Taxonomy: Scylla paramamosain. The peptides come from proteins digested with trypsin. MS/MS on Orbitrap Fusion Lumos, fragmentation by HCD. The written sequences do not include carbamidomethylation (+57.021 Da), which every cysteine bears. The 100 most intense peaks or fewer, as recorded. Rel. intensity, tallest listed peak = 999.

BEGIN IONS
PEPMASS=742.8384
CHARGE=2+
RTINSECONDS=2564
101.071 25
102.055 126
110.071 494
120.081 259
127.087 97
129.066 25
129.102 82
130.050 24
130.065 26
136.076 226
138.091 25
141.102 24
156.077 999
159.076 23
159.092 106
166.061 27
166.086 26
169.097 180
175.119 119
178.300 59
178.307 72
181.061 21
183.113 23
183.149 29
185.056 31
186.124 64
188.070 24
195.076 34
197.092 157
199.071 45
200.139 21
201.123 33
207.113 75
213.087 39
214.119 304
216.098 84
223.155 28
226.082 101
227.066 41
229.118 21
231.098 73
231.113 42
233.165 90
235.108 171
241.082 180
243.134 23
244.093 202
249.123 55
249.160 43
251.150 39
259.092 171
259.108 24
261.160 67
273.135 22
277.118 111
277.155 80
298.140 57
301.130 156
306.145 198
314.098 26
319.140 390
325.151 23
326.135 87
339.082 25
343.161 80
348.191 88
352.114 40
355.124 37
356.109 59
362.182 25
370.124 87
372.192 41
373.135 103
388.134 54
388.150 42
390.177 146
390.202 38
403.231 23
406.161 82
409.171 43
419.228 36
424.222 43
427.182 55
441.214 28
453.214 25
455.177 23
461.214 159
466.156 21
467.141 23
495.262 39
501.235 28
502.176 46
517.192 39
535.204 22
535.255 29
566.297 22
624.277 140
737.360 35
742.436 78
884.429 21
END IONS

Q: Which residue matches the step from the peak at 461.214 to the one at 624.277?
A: Observed 163.063, residue mass 163.063, matched to tyrosine (Y).

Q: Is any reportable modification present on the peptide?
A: No, there is none to report.

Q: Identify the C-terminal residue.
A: Histidine [H].

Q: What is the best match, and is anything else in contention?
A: VNEEEFIYAAYH
ID confidence: firm, 99%

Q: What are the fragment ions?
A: 102.055 imm(E), 110.071 imm(H), 120.081 imm(F), 136.076 imm(Y), 156.077 y1, 186.124 a2, 197.092 b2-NH3, 207.113 int YA-CO, 214.119 b2, 216.098 int NE-CO, 226.082 int NE-H2O, 231.098 int EE-CO, 233.165 int FI-CO, 235.108 int YA, 241.082 int EE-H2O, 244.093 int NE, 249.123 int EF-CO, 249.160 int IY-CO, 259.092 int EE, 259.108 int EF-H2O, 261.160 int FI, 277.118 int EF, 277.155 int IY, 301.130 y2-H2O, 306.145 int YAA, 319.140 y2, 325.151 b3-H2O, 326.135 b3-NH3, 343.161 b3, 348.191 int IYA, 355.124 int NEE-H2O, 370.124 int EEE-H2O, 372.192 int EFI-H2O, 373.135 int NEE, 388.134 int EEE, 388.150 int EEF-H2O, 390.177 y3, 390.202 int EFI, 406.161 int EEF, 419.228 int IYAA, 424.222 int FIY, 455.177 b4-NH3, 461.214 y4, 495.262 int FIYA, 502.176 int NEEE, 535.204 int EEEF, 624.277 y5, 737.360 y6, 884.429 y7

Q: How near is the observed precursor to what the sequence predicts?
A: Calculated m/z: 742.8383; error: +0.2 ppm.

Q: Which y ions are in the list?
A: y1, y2, y3, y4, y5, y6 and y7.

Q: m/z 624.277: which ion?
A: At m/z 624.277 the ion is y5, which denotes the last 5 residues (YAAYH), charge 1+.